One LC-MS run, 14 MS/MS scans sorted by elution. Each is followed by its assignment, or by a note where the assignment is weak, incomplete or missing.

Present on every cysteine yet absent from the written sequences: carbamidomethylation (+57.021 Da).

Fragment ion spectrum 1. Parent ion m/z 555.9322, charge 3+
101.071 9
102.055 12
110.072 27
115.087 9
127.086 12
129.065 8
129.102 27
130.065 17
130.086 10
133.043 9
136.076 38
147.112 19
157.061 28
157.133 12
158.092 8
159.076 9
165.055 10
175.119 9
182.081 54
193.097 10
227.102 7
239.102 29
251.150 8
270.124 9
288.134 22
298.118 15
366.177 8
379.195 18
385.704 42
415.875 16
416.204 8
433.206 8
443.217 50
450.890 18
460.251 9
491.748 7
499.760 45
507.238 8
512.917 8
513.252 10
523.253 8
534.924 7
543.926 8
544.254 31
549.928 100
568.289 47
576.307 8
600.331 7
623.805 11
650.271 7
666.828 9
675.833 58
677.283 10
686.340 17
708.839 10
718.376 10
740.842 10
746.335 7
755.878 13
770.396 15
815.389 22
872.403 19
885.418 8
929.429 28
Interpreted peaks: y(1)+ +R (175.119) | y(7)+ (770.396) | y(7)++ (385.704) | y(8)+ +N[+0.9840] (885.418) | y(8)++ (443.217) | y(9)++ +I (499.760) | y(10)++ +H (568.289) | y(12)++ +SQ (675.833) | y(12)+++ (450.890) | y(13)+++ +W (512.917) | b(13)++ (746.335) | y(1)-NH3+ (158.092) | y(11)-NH3++ (623.805) | y(12)-H2O++ (666.828) | b(2)-H2O+ (298.118) | b(5)-H2O+ (650.271) | a(1)+ (102.055) | a(2)+ (288.134) | parent-H2O+++ (549.928) | internal GA (129.065) | internal AS (159.076) | internal HI (251.150) | internal HIN[+0.9840] (366.177) | imm(Q) (101.071) | imm(H) (110.072) | y(13)+++ isotope (513.252)
Best hit: EWSQHIN[+0.9840]GASHSRR
Chance of being right: 90%
Modified residues: deamidation on N7 | Monoisotopic mass: 1664.7768 Da | Mass error: -1.2 ppm | Cleavages seen: 7 of 13

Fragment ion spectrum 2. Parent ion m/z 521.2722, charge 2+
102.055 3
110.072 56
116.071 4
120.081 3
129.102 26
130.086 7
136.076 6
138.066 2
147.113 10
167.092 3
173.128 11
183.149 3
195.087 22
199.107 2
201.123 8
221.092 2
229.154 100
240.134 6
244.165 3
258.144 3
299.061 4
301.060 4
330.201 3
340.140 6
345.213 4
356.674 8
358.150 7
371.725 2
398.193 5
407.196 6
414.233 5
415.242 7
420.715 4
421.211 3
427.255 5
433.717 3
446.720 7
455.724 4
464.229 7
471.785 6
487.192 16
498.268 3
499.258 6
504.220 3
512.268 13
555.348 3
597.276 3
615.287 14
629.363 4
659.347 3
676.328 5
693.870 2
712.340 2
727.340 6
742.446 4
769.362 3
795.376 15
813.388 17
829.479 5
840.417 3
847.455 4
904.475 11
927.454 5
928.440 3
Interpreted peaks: y(2)+ +PI (229.154) | y(3)+ +T (330.201) | y(4)+ +P (427.255) | y(5)+ +K (555.348) | y(7)+ +YE (847.455) | y(8)+ +G (904.475) | b(2)+ +HG (195.087) | b(3)+ +Y (358.150) | b(4)+ +E (487.192) | b(5)+ +K (615.287) | b(6)+ +P (712.340) | b(6)++ (356.674) | b(7)+ +T (813.388) | b(7)++ (407.196) | b(8)++ +P (455.724) | b(3)-H2O+ (340.140) | b(5)-H2O+ (597.276) | b(7)-H2O+ (795.376) | b(7)-H2O++ (398.193) | b(8)-H2O++ (446.720) | a(2)+ (167.092) | parent-H2O++ (512.268) | internal PT (199.107) | internal GY (221.092) | internal EK-H2O (240.134) | internal EK (258.144) | internal YEK (421.211) | imm(E) (102.055) | imm(H) (110.072) | imm(Y) (136.076)
Best hit: HGYEKPTPI
Chance of being right: 99%
Modified residues: none | Monoisotopic mass: 1040.5291 Da | Mass error: +0.7 ppm | Cleavages seen: 8 of 8 | Termini: one end was not made by the enzyme

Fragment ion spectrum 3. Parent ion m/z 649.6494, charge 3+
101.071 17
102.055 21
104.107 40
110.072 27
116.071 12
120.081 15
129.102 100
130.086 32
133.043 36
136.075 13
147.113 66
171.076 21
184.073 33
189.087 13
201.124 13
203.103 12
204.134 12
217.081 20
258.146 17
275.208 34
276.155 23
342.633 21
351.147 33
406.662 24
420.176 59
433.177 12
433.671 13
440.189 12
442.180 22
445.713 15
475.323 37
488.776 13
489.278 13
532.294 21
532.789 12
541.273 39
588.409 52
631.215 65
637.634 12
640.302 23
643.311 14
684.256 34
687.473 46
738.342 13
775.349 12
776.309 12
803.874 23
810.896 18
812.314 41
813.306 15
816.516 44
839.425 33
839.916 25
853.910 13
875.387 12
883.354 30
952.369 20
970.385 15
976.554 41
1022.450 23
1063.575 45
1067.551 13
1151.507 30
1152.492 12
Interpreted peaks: y(1)+ +K (147.113) | y(2)+ +K (275.208) | y(4)+ +TV (475.323) | y(5)+ +L (588.409) | y(6)+ +V (687.473) | y(7)+ +E (816.516) | y(8)+ +C (976.554) | y(8)++ (488.776) | y(9)+ +S (1063.575) | y(9)++ (532.294) | y(14)++ (810.896) | b(2)+ +ST (189.087) | b(4)+ +HN (440.189) | b(6)+ +ED (684.256) | b(6)++ (342.633) | b(7)+ +Q (812.314) | b(7)++ (406.662) | b(8)+ +A (883.354) | b(8)++ (442.180) | b(9)+ +S (970.385) | y(1)-H2O+ (129.102) | y(1)-NH3+ (130.086) | b(2)-H2O+ (171.076) | b(8)-H2O++ (433.177) | b(8)-NH3++ (433.671) | b(9)-H2O+ (952.369) | parent-H2O+++ (643.311) | internal TV (201.124) | imm(Q) (101.071) | imm(E) (102.055) | imm(H) (110.072) | imm(C(cam)) (133.043) | y(8)++ isotope (489.278)
Best hit: STHNEDQASCEVLTVKK via the M+1 peak
Chance of being right: 99%
Modified residues: only the fixed ones | Monoisotopic mass: 1944.9211 Da | Cleavages seen: 13 of 16

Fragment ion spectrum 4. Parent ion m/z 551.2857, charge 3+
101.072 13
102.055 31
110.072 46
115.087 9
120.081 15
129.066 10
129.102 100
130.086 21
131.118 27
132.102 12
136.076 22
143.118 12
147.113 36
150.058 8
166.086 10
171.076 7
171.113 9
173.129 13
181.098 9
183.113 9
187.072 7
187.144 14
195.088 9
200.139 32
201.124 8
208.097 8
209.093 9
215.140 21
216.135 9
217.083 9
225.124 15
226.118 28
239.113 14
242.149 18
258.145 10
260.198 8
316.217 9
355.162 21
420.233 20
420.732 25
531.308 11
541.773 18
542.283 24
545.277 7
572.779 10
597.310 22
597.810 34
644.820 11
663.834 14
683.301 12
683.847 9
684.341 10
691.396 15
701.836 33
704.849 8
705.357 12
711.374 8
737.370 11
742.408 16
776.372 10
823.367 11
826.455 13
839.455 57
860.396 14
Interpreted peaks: y(1)+ +K (147.113) | y(4)+ +PRM (531.308) | y(6)+ +PN (742.408) | y(7)+ +P (839.455) | y(7)++ (420.233) | y(10)++ +PQE (597.310) | y(13)++ +GGT (704.849) | b(2)+ +LQ (242.149) | y(1)-H2O+ (129.102) | y(1)-NH3+ (130.086) | b(2)-NH3+ (225.124) | internal PQE (355.162) | imm(Q) (101.072) | imm(E) (102.055) | y(7)++ isotope (420.732) | y(10)++ isotope (597.810) | y(13)++ isotope (705.357)
Best hit: LQGGTPQEPPNPRMK via the M+2 peak
Chance of being right: 90%
Modified residues: none | Monoisotopic mass: 1648.8355 Da | Cleavages seen: 6 of 14

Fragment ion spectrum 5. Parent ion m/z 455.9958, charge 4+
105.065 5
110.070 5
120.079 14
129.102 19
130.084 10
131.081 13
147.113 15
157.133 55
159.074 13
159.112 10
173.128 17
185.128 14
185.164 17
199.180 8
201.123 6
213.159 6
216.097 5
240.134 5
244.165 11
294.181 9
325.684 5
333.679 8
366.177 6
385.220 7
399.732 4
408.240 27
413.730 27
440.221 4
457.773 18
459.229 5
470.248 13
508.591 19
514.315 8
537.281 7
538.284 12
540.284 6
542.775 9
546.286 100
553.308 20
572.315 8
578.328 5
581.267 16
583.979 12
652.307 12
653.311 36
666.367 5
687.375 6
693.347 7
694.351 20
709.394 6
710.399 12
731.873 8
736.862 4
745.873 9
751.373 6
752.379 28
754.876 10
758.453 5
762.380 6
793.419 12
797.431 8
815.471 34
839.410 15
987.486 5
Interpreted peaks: y(1)+ +K (147.113) | y(6)+ (693.347) | y(8)+ +FF (987.486) | y(9)++ +P (542.775) | y(12)+++ +RPA (470.248) | y(13)++ +D (762.380) | y(13)+++ (508.591) | y(14)+++ +I (546.286) | y(15)+++ +L (583.979) | b(2)+ +AL (185.128) | y(1)-H2O+ (129.102) | y(1)-NH3+ (130.084) | a(2)+ (157.133) | internal IDR (385.220) | internal DRPA (440.221) | imm(F) (120.079)
Best hit: ALIDRPAPFFERSSSK
Chance of being right: 99%
Modified residues: none | Monoisotopic mass: 1819.9581 Da | Mass error: -2.2 ppm | Cleavages seen: 8 of 15 | Termini: one end was not made by the enzyme

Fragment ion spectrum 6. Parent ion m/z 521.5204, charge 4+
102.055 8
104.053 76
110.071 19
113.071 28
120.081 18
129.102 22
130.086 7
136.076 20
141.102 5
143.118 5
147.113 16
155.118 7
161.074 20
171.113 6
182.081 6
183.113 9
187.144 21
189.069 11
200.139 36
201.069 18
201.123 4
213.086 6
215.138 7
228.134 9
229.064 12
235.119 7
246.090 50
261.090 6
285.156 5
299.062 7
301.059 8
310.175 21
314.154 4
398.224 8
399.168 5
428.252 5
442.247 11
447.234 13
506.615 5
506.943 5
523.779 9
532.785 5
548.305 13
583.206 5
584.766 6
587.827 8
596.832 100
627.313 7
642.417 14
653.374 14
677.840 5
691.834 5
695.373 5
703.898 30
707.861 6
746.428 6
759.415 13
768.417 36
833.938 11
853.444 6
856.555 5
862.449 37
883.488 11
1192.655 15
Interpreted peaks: y(1)+ +K (147.113) | y(2)+ +Y (310.175) | y(3)+ +H (447.234) | y(8)++ (548.305) | y(9)+ +P (1192.655) | y(9)++ (596.832) | y(9)+++ (398.224) | y(10)++ +L (653.374) | y(11)++ +T (703.898) | y(12)++ +E (768.417) | y(13)++ +M (833.938) | y(14)++ +G (862.449) | b(2)+ +MN (246.090) | y(1)-H2O+ (129.102) | y(1)-NH3+ (130.086) | y(9)-H2O++ (587.827) | y(12)-H2O++ (759.415) | y(14)-H2O++ (853.444) | b(2)-NH3+ (229.064) | b(4)-NH3+ (399.168) | internal IG-CO (143.118) | internal GM-CO (161.074) | internal IG (171.113) | internal TL-CO (187.144) | internal GM (189.069) | internal NI-CO (200.139) | internal TL (215.138) | internal NI (228.134) | internal PH (235.119) | internal ME (261.090) | internal NIG (285.156) | internal PHERLL (746.428) | imm(E) (102.055) | imm(M) (104.053) | imm(H) (110.071) | imm(Y) (136.076)
Best hit: MNIGMETLPHERLLHYK via the M+1 peak
Chance of being right: 99%
Modified residues: none | Monoisotopic mass: 2081.0550 Da | Cleavages seen: 11 of 16

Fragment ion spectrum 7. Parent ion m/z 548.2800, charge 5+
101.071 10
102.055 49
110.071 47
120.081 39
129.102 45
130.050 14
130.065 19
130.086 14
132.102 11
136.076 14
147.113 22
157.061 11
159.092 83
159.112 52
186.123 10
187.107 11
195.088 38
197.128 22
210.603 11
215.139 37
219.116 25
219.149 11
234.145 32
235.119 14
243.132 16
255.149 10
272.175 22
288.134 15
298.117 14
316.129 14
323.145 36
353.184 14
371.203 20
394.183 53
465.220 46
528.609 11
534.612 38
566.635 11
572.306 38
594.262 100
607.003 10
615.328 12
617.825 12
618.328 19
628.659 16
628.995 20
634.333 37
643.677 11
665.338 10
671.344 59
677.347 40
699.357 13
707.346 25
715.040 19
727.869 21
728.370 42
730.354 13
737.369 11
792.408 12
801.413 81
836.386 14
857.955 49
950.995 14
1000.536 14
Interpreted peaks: y(1)+ +K (147.113) | y(2)+ +S (234.145) | y(3)+ +H (371.203) | y(5)+ +ML (615.328) | y(6)+ +D (730.354) | y(14)++ (801.413) | y(14)+++ (534.612) | y(15)++ +L (857.955) | y(15)+++ (572.306) | y(16)++ +W (950.995) | y(16)+++ (634.333) | y(17)+++ +E (677.347) | y(18)+++ +I (715.040) | b(2)+ +GH (195.088) | b(3)+ +Q (323.145) | b(4)+ +A (394.183) | b(5)+ +A (465.220) | b(6)+ +E (594.262) | b(7)+ +I (707.346) | b(8)+ +E (836.386) | y(1)-H2O+ (129.102) | y(1)-NH3+ (130.086) | y(14)-H2O++ (792.408) | internal EI-CO (215.139) | internal EI (243.132) | internal EW-CO (288.134) | internal EW-H2O (298.117) | internal EW (316.129) | imm(Q) (101.071) | imm(E) (102.055) | imm(H) (110.071) | imm(F) (120.081) | imm(W) (159.092)
Best hit: GHQAAEIEWLGFRKPSQADMLHSK via the M+1 peak
Chance of being right: 99%
Modified residues: none | Monoisotopic mass: 2735.3602 Da | Cleavages seen: 14 of 23

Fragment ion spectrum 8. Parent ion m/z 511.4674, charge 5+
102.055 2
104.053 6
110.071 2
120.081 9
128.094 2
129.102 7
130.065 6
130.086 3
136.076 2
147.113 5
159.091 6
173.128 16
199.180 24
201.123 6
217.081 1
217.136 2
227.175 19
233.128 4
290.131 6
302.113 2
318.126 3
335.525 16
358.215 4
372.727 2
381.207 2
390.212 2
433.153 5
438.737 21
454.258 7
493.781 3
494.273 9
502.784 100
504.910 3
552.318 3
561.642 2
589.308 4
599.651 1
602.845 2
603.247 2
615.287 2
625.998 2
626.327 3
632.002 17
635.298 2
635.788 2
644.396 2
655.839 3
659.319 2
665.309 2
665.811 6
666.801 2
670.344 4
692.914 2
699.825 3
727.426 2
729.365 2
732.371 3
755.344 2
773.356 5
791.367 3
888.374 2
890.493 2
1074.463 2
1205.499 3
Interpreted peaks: y(1)+ +K (147.113) | y(6)++ (372.727) | y(7)++ +Y (454.258) | y(8)++ +P (502.784) | y(8)+++ (335.525) | y(9)++ +V (552.318) | y(10)++ +T (602.845) | y(15)+++ (599.651) | y(16)+++ +P (632.002) | y(17)+++ +D (670.344) | y(18)+++ +W (732.371) | b(2)+ +LI (227.175) | b(3)+ +M (358.215) | b(5)+ +WD (659.319) | y(1)-H2O+ (129.102) | y(1)-NH3+ (130.086) | y(6)-NH3+ (727.426) | y(8)-H2O++ (493.781) | y(8)-NH3++ (494.273) | b(10)-H2O++ (615.287) | b(11)-H2O++ (665.811) | a(2)+ (199.180) | internal TV-CO (173.128) | internal TV (201.123) | internal MW-CO (290.131) | internal WD (302.113) | internal MW (318.126) | internal MWD (433.153) | imm(M) (104.053) | imm(Y) (136.076) | imm(W) (159.091)
Best hit: LIMWDPDRYGTTVPYTSRRPK via the M+1 peak
Chance of being right: 99%
Modified residues: none | Monoisotopic mass: 2551.3006 Da | Cleavages seen: 11 of 20

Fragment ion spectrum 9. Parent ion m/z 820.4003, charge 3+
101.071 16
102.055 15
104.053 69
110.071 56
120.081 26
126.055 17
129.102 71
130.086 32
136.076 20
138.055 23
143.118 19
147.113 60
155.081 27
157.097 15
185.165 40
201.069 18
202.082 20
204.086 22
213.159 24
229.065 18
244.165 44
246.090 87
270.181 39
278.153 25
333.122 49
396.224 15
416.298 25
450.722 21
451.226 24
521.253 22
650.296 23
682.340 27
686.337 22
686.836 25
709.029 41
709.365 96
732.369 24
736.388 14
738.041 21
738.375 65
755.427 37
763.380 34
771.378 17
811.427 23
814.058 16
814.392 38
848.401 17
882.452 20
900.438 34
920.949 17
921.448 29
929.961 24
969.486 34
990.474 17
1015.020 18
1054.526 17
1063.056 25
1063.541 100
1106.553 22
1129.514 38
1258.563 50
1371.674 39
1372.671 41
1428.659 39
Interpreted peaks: y(1)+ +K (147.113) | y(2)+ +M (278.153) | y(4)+ +GW (521.253) | y(5)+ +E (650.296) | y(6)+ +L (763.380) | y(7)+ +H (900.438) | y(7)++ (450.722) | y(12)+ (1371.674) | y(12)++ (686.337) | y(19)+++ (709.029) | y(20)++ +S (1106.553) | y(20)+++ (738.041) | b(2)+ +MN (246.090) | b(3)+ +S (333.122) | y(1)-H2O+ (129.102) | y(1)-NH3+ (130.086) | y(16)-NH3++ (920.949) | y(19)-NH3++ (1054.526) | b(2)-NH3+ (229.065) | parent-NH3+++ (814.058) | internal PGLQ (396.224) | imm(Q) (101.071) | imm(E) (102.055) | imm(M) (104.053) | imm(H) (110.071) | y(7)++ isotope (451.226) | y(12)++ isotope (686.836) | y(19)+++ isotope (709.365) | y(20)+++ isotope (738.375) | parent-NH3+++ isotope (814.392) | y(16)-NH3++ isotope (921.448) | y(12)+ isotope (1372.671)
Best hit: MNSPGLQTKEPSSSLHLEGWMK via the M+2 peak
Chance of being right: 55%
Close rivals: MNSPGLQ[+0.9840]TKEPSSSLHLEGWMK via the M+1 peak (prob. 30%)

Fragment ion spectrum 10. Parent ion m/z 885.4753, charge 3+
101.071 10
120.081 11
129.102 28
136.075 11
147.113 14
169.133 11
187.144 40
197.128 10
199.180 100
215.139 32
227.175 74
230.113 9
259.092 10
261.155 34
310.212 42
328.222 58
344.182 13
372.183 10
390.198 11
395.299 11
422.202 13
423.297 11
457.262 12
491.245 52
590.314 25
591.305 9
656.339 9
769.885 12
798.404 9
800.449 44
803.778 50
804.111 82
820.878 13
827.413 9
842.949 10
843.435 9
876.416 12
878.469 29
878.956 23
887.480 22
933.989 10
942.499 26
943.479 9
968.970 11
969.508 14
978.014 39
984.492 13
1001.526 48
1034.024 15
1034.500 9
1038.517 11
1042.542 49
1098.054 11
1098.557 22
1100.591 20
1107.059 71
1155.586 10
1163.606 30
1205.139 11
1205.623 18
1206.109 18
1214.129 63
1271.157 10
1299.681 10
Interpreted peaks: y(1)+ +K (147.113) | y(2)+ +N (261.155) | y(3)+ +E (390.198) | y(4)+ +T (491.245) | y(5)+ +V (590.314) | y(7)+ +PI (800.449) | y(8)+ +S (887.480) | y(9)+ +N (1001.526) | y(10)+ +V (1100.591) | y(12)+ +AQ (1299.681) | y(15)++ +RTQ (842.949) | y(16)++ +A (878.469) | y(17)++ +Q (942.499) | y(18)++ +A (978.014) | y(19)++ +E (1042.542) | y(20)++ +E (1107.059) | y(21)++ +L (1163.606) | y(22)++ +T (1214.129) | b(2)+ +LL (227.175) | b(3)+ +T (328.222) | y(1)-H2O+ (129.102) | y(3)-H2O+ (372.183) | y(9)-NH3+ (984.492) | y(17)-NH3++ (933.989) | y(19)-NH3++ (1034.024) | y(20)-H2O++ (1098.054) | y(20)-NH3++ (1098.557) | y(22)-NH3++ (1205.623) | b(3)-H2O+ (310.212) | b(4)-H2O+ (423.297) | a(2)+ (199.180) | internal LT-CO (187.144) | internal LT-H2O (197.128) | internal LT (215.139) | internal TQ (230.113) | internal EE (259.092) | internal TLE (344.182) | internal LTLE (457.262) | imm(Q) (101.071)
Best hit: LLTLEEAQARTQAQVNSPIVTENK via the M+1 peak
Chance of being right: 99%
Modified residues: none | Monoisotopic mass: 2652.4083 Da | Cleavages seen: 18 of 23

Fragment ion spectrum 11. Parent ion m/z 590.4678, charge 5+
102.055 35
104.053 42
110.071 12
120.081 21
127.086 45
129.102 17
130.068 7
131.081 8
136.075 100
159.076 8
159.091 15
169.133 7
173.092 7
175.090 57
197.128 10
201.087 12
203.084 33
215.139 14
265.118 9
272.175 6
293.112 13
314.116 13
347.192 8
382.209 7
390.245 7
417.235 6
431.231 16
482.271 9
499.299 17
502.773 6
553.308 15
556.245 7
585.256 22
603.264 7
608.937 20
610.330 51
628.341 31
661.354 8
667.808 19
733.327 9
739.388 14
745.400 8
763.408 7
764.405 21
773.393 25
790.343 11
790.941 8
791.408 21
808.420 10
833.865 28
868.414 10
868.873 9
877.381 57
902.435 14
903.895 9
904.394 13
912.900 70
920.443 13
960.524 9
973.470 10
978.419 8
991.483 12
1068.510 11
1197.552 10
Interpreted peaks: y(3)+ +RSK (390.245) | y(4)+ +Y (553.308) | y(5)+ +W (739.388) | y(8)+ +AEE (1068.510) | y(9)+ +E (1197.552) | y(10)++ +H (667.808) | y(11)++ +M (733.327) | y(12)++ +N (790.343) | y(13)++ +S (833.865) | y(13)+++ (556.245) | y(14)++ +S (877.381) | y(14)+++ (585.256) | y(15)++ +A (912.900) | y(15)+++ (608.937) | y(16)++ +M (978.419) | b(5)+ (628.341) | b(6)+ +Y (791.408) | b(7)+ +E (920.443) | b(8)+ +A (991.483) | y(1)-H2O+ (129.102) | y(14)-NH3++ (868.873) | y(15)-H2O++ (903.895) | y(15)-NH3++ (904.394) | b(3)-NH3+ (382.209) | b(4)-H2O+ (482.271) | b(5)-H2O+ (610.330) | b(6)-H2O+ (773.393) | b(7)-H2O+ (902.435) | b(8)-H2O+ (973.470) | a(1)+ (102.055) | a(2)+ (215.139) | a(6)+ (763.408) | internal AS-CO (131.081) | internal AS (159.076) | internal EA-CO (173.092) | internal AM-CO (175.090) | internal EA (201.087) | internal AM (203.084) | internal YE-CO (265.118) | internal YE (293.112) | internal IRTQ (499.299) | imm(M) (104.053) | imm(H) (110.071) | imm(Y) (136.075) | imm(W) (159.091) | a(6)+ isotope (764.405)
Best hit: EIRTQYEAMASSNMHEAEEWYRSK via the M+2 peak
Chance of being right: 99%
Modified residues: none | Monoisotopic mass: 2945.3072 Da | Cleavages seen: 15 of 23

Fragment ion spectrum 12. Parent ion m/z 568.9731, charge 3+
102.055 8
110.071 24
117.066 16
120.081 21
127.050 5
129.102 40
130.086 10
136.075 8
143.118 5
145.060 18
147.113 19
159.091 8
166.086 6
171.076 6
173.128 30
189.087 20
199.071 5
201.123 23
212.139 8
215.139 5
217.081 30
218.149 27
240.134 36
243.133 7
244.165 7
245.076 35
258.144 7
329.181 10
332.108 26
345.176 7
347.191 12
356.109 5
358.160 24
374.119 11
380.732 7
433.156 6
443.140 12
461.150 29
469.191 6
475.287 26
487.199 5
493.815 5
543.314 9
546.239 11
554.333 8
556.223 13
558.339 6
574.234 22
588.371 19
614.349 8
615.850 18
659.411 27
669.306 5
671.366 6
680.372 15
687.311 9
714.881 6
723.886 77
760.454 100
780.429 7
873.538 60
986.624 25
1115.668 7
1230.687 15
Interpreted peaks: y(1)+ +K (147.113) | y(2)+ +A (218.149) | y(3)+ +E (347.191) | y(4)+ +K (475.287) | y(5)+ +I (588.371) | y(6)+ +A (659.411) | y(7)+ +T (760.454) | y(7)++ (380.732) | y(8)+ +I (873.538) | y(9)+ +L (986.624) | y(9)++ (493.815) | y(10)+ +E (1115.668) | y(10)++ (558.339) | y(11)+ +D (1230.687) | y(11)++ (615.850) | y(12)++ +E (680.372) | y(13)++ +S (723.886) | y(14)++ +I (780.429) | b(2)+ +GS (145.060) | b(3)+ +I (258.144) | b(4)+ +S (345.176) | y(1)-H2O+ (129.102) | y(1)-NH3+ (130.086) | y(2)-NH3+ (201.123) | y(3)-H2O+ (329.181) | y(12)-H2O++ (671.366) | y(13)-H2O++ (714.881) | b(2)-H2O+ (127.050) | b(3)-H2O+ (240.134) | a(2)+ (117.066) | internal SE-CO (189.087) | internal SE-H2O (199.071) | internal IT (215.139) | internal SE (217.081) | internal EL (243.133) | internal ED (245.076) | internal SED (332.108) | internal EDE-H2O (356.109) | internal DEL (358.160) | internal EDE (374.119) | internal SEDE (461.150) | internal EDEL (487.199) | imm(E) (102.055)
Best hit: GSISEDELITAIKEAK via the M+1 peak
Chance of being right: 99%
Modified residues: none | Monoisotopic mass: 1702.8989 Da | Cleavages seen: 14 of 15

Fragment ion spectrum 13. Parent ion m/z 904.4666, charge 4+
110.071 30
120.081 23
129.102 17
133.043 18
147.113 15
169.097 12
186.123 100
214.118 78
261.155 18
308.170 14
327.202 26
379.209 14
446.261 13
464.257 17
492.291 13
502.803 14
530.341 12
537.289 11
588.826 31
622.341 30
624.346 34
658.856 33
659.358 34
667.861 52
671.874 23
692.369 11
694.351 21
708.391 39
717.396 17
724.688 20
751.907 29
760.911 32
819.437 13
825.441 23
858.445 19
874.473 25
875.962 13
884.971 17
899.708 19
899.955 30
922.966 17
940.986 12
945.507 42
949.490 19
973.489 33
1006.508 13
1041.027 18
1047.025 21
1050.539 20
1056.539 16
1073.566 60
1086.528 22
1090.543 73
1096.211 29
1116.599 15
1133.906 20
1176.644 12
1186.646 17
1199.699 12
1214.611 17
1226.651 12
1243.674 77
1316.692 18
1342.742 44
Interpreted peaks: y(1)+ +K (147.113) | y(2)+ +N (261.155) | y(4)+ +RI (530.341) | y(7)+ +NTE (874.473) | y(8)+ +A (945.507) | y(9)+ +Q (1073.566) | y(9)++ (537.289) | y(10)+ +I (1186.646) | y(11)+ +G (1243.674) | y(12)+ +V (1342.742) | y(12)++ (671.874) | y(15)++ +NCV (858.445) | y(16)++ +E (922.966) | y(17)++ +T (973.489) | y(18)++ +F (1047.025) | y(19)++ +S (1090.543) | y(29)+++ (1050.539) | b(2)+ +NV (214.118) | b(3)+ +L (327.202) | b(4)+ +H (464.257) | b(8)++ (446.261) | b(9)++ +L (502.803) | b(11)+ +GD (1176.644) | b(11)++ (588.826) | b(12)++ +A (624.346) | b(13)++ +S (667.861) | b(14)++ +V (717.396) | b(15)++ +S (760.911) | b(17)++ +FT (884.971) | b(18)++ +E (949.490) | b(19)++ +N (1006.508) | b(20)++ +C (1086.528) | b(20)+++ (724.688) | y(1)-H2O+ (129.102) | y(9)-NH3+ (1056.539) | y(11)-NH3+ (1226.651) | b(13)-H2O++ (658.856) | b(14)-H2O++ (708.391) | b(15)-H2O++ (751.907) | b(16)-H2O++ (825.441) | b(17)-H2O++ (875.962) | a(2)+ (186.123) | parent-NH3++++ (899.708) | imm(H) (110.071) | imm(F) (120.081) | imm(C(cam)) (133.043) | b(13)-H2O++ isotope (659.358) | parent-NH3++++ isotope (899.955)
Best hit: NVLHSARLLGDASVSFTENCVVGIQANTERINK via the M+2 peak
Chance of being right: 99%
Modified residues: only the fixed ones | Monoisotopic mass: 3611.8478 Da | Cleavages seen: 24 of 32

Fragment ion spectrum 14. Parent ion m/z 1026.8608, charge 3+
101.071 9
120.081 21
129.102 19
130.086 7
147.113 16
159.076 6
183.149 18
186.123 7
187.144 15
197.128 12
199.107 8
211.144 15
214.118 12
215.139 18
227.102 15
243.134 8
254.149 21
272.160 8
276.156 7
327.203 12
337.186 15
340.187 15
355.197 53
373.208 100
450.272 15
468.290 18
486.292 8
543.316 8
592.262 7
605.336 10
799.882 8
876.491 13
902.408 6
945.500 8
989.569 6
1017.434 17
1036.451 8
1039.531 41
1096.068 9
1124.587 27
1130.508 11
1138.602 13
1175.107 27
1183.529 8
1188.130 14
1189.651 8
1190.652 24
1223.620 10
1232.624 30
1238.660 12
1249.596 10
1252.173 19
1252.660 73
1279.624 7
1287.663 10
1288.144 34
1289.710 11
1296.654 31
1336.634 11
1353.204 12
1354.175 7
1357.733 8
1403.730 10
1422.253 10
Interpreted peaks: y(1)+ +K (147.113) | y(6)+ (605.336) | y(9)+ +GTI (876.491) | y(10)+ +L (989.569) | y(12)+ +SN (1190.652) | y(13)+ +V (1289.710) | y(18)++ (945.500) | y(20)++ +GM (1039.531) | y(21)++ +I (1096.068) | y(22)++ +G (1124.587) | y(23)++ +T (1175.107) | y(24)++ +D (1232.624) | y(25)++ +Q (1296.654) | y(26)++ +I (1353.204) | y(27)++ +T (1403.730) | b(2)+ +GT (159.076) | b(3)+ +I (272.160) | b(4)+ +T (373.208) | b(5)+ +I (486.292) | y(1)-H2O+ (129.102) | y(1)-NH3+ (130.086) | y(24)-H2O++ (1223.620) | y(25)-NH3++ (1288.144) | b(3)-H2O+ (254.149) | b(4)-H2O+ (355.197) | internal TI-CO (187.144) | internal TI-H2O (197.128) | internal TI (215.139) | internal EL (243.134) | imm(Q) (101.071)
Best hit: GTITIQDTGIGMTQEELVSNLGTIARSGSK via the M+1 peak
Chance of being right: 99%
Modified residues: none | Monoisotopic mass: 3076.5710 Da | Cleavages seen: 16 of 29

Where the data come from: Sample species: Homo sapiens. Experimental condition: material: brain; extract: sarkosyl-insoluble fraction; method: label-free LC-MS/MS, Q Exactive Plus. Proteins were subjected to digestion with trypsin. Acquired with HCD fragmentation.